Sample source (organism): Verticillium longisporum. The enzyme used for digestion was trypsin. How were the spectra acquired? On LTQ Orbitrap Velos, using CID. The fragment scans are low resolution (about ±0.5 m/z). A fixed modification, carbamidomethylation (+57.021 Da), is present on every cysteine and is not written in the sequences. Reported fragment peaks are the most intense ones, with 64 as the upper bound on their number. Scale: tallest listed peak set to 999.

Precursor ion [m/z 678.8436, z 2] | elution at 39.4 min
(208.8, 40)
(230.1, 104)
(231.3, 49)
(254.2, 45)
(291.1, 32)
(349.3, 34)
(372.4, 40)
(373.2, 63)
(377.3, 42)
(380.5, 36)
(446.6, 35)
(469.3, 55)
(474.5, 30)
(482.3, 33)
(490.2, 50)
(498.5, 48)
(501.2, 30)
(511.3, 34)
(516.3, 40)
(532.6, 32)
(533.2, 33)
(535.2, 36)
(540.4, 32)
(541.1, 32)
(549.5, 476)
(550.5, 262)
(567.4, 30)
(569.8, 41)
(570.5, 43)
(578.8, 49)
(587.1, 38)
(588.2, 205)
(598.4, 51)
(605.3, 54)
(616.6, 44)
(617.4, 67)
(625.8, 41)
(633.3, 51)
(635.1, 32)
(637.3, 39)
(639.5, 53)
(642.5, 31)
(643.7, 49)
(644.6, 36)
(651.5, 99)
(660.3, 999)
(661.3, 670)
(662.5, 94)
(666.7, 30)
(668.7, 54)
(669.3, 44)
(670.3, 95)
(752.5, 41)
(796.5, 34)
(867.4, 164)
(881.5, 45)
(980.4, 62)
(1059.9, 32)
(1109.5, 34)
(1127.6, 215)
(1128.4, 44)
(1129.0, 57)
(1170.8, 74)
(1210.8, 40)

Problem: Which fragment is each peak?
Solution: 230.1 is b2, 377.3 is b3, 490.2 is b4, 588.2 is b5-NH3, 605.3 is b5, 867.4 is y7, 881.5 is b7, 980.4 is y8, 1109.5 is y9-H2O, 1127.6 is y9, 1128.4 is y9 isotope

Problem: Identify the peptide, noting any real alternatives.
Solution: TQFIDLYQNSK
How sure: 99%

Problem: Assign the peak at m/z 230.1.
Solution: The ion b2 accounts for m/z 230.1: the first 2 residues (TQ), charge 1+.

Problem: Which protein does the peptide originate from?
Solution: SGNH hydrolase-type esterase domain-containing protein (BN1723_017621, A0A0G4L847), residues 176 to 186; the same sequence is also encoded elsewhere (other genes: 1).